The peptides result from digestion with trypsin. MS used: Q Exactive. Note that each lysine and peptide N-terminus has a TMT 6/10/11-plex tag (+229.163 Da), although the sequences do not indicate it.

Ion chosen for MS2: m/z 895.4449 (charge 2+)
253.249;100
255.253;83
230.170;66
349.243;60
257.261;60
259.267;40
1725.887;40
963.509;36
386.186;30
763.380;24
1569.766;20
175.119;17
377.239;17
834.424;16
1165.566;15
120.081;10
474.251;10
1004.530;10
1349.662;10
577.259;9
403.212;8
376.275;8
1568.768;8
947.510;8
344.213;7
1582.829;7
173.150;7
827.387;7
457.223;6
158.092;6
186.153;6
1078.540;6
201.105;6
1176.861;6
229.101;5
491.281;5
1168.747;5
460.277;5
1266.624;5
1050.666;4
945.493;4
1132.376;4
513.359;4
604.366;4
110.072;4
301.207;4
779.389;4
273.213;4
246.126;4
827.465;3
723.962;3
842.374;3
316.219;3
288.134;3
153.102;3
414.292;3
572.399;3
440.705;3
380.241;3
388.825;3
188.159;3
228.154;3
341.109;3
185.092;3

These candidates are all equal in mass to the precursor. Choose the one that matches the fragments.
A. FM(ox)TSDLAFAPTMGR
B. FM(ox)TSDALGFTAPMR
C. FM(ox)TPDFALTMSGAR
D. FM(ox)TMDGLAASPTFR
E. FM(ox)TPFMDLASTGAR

B: FM(ox)TSDALGFTAPMR. Matched b and y ions per candidate: 8 for A, 10 for B, 4 for C, 4 for D and 4 for E.

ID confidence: 99%
Peak annotations: 120.081 (imm F), 158.092 (y1-NH3), 175.119 (y1), 230.170 (intact tag), 349.243 (a1), 377.239 (b1), 386.186 (y3-NH3), 403.212 (y3), 457.223 (y4-NH3), 460.277 (b2-CH4SO), 474.251 (y4), 763.380 (b5-CH4SO), 779.389 (y7), 827.387 (b5), 834.424 (b6-CH4SO), 945.493 (y9-H2O), 947.510 (b7-CH4SO), 963.509 (y9), 1004.530 (b8-CH4SO), 1078.540 (y10), 1165.566 (y11), 1266.624 (y12), 1349.662 (y13-CH4SO)